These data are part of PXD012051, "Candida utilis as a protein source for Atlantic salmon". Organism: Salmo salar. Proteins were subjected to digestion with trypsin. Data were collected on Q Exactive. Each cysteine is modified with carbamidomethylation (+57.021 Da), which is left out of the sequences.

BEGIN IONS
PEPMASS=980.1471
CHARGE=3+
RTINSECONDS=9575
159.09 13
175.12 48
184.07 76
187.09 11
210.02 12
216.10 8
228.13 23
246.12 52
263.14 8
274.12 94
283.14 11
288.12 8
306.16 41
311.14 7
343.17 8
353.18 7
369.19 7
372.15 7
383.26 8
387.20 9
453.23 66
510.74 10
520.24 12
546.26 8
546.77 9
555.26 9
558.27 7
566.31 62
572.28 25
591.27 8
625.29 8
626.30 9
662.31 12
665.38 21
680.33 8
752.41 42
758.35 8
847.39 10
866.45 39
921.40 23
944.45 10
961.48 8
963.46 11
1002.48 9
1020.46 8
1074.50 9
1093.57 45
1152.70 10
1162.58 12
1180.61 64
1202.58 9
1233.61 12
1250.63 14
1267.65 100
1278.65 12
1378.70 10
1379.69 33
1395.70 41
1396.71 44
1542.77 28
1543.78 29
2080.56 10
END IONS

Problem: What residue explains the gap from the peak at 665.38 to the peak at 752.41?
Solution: The separation is 87.03, consistent with serine (S) at residue mass 87.03.

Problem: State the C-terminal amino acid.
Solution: Arginine [R].

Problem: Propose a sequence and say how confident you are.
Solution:
- SWLNAADYVAAAYFQSSLNNSVLFMR, 99%

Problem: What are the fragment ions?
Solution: y1 = 175.12, y2 = 306.16, y3 = 453.23, y4 = 566.31, y5 = 665.38, y6 = 752.41, y7 = 866.45, y9 = 1093.57, y10 = 1180.61, y11 = 1267.65, y12 = 1395.70, y13 = 1542.77, b2 = 274.12, b3 = 387.20, b5 = 572.28, b7 = 758.35, b8 = 921.40, y8-NH3 = 963.46, y11-NH3 = 1250.63, b3-H2O = 369.19, b5-NH3 = 555.26, b6-NH3 = 626.30, b9-H2O = 1002.48, a2 = 246.12, internal QS = 216.10, internal LN = 228.13, internal YV = 263.14, internal YF-CO = 283.14, internal YF = 311.14, internal NAAD = 372.15, Imm-W = 159.09, y12 isotope = 1396.71, y13 isotope = 1543.78